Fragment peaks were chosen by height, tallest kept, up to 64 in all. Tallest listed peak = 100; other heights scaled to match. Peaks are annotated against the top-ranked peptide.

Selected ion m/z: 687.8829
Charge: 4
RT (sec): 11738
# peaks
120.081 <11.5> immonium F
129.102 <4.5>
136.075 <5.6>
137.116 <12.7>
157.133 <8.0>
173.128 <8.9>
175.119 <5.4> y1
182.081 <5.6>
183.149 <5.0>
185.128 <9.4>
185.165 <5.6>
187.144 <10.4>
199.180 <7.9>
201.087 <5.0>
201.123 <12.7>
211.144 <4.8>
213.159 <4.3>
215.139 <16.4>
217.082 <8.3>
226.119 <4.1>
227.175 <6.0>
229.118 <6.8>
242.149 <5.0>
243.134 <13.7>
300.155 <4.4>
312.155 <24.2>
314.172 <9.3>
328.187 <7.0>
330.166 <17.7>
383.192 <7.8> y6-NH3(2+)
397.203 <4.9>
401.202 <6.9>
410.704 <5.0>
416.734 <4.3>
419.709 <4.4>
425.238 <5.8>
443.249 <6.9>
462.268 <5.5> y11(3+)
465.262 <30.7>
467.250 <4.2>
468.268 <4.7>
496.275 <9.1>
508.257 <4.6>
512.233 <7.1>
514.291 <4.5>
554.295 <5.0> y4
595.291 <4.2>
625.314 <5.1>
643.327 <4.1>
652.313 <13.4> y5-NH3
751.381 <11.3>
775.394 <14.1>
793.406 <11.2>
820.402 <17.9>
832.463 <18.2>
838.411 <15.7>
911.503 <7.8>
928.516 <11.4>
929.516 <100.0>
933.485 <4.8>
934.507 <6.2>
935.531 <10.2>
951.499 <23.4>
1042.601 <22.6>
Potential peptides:
1. QAQNEKSFFKRKTILFIDEIHR, probability 0.60
2. other, probability 0.40
Neutral mass: 2747.502 Da

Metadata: Species sampled: Homo sapiens. The protein sample was treated with trypsin for digestion. The fragmentation method was HCD.